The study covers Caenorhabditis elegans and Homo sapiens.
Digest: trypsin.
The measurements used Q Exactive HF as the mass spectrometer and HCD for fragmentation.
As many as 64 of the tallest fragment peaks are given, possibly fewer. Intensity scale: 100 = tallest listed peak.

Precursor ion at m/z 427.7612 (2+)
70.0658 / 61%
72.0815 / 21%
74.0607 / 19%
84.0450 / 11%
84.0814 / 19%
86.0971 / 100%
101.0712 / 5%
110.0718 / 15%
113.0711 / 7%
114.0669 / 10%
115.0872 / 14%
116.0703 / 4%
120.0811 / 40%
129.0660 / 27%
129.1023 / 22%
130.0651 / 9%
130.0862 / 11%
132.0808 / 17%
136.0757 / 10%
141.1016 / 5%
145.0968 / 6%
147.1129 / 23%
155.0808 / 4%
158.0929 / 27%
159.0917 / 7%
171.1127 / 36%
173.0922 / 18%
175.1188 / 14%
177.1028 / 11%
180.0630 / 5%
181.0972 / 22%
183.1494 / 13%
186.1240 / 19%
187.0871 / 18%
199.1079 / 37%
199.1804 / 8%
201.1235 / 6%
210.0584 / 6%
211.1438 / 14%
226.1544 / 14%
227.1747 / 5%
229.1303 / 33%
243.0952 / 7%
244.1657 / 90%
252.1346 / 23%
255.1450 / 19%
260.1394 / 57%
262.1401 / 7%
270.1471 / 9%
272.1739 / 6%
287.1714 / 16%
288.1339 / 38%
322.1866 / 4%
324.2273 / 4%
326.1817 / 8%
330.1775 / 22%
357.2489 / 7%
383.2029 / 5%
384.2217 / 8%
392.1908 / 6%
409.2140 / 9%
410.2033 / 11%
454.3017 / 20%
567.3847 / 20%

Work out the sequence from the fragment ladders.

At charge 2+, a precursor m/z of 427.7612 gives a neutral mass of 853.508 Da.

Reading the y ions from the C-terminus, with water plus a proton (19.018) as the start:
y1 147.1129: +128.0951 = K
y2 244.1657: +97.0528 = P
y3 357.2489: +113.0832 = L/I
y4 454.3017: +97.0528 = P
y5 567.3847: +113.0830 = L/I
From the last y ion to the whole peptide (MH+): 287.13 = a gap (could be M + R, or T + W, in either order)

Sequence with mass gaps: <287.13>LPLPK. Leu and Ile weigh the same, so both are written L.

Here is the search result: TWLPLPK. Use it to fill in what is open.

287.13 = TW (calculated 287.127)
Calculated mass 853.506 Da; observed 853.508 Da.

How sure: secure
Assignments: imm. L/I at 86.0971, y2 at 244.1657, imm. P at 70.0658, a2 at 260.1394, b2 at 288.1339, y1 at 147.1129, y1-H2O at 129.1023, y5 at 567.3847, y4 at 454.3017, imm. K-NH3 at 84.0814, a1 at 74.0607, y2-H2O at 226.1544, y1-NH3 at 130.0862, imm. W at 159.0917, y3 at 357.2489, b3-H2O at 383.2029, internal-LPL at 324.2273